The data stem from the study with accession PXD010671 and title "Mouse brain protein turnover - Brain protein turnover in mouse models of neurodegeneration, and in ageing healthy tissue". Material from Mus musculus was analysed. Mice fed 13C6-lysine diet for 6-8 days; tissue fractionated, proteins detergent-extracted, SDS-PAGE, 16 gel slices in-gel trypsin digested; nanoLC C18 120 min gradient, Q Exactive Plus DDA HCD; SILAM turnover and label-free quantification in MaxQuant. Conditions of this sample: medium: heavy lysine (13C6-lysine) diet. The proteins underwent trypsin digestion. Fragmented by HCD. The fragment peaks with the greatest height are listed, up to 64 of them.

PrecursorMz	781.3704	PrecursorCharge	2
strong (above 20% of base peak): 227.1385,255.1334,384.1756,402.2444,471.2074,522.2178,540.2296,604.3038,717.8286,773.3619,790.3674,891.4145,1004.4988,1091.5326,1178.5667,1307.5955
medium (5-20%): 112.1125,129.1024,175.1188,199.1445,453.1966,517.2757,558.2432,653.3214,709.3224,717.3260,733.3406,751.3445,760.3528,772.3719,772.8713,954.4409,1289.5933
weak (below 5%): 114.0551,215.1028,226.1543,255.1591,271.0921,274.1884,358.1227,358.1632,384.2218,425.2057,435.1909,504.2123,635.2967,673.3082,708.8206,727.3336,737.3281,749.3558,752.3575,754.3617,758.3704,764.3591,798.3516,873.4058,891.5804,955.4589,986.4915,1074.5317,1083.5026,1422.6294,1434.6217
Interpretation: (+26.02)-IDESSLTGESDQVR, highly likely, 90%
Precursor error: -0.3 ppm | Intensity explained: 72% | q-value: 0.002 | Protein match: Plasma membrane calcium-transporting ATPase 2 (Atp2b2, Q9R0K7) | Protein positions: 236-249 | Protein's organism: Mus musculus | Precursor neutral mass: 1560.726 Da
Assigned peaks: 112.11 = a1; 175.12 = y1; 227.14 = a2; 255.13 = b2; 274.19 = y2; 384.18 = b3; 402.24 = y3; 453.20 = b4-H2O; 471.21 = b4; 517.28 = y4; 540.23 = b5-H2O; 558.24 = b5; 604.30 = y5; 733.34 = y6; 754.36 = b7-H2O; 772.37 = b7; 790.37 = y7; 873.41 = y8-H2O; 891.41 = y8; 986.49 = y9-H2O; 1004.50 = y9; 1091.53 = y10; 1178.57 = y11; 1289.59 = y12-H2O; 1307.60 = y12; 1422.63 = y13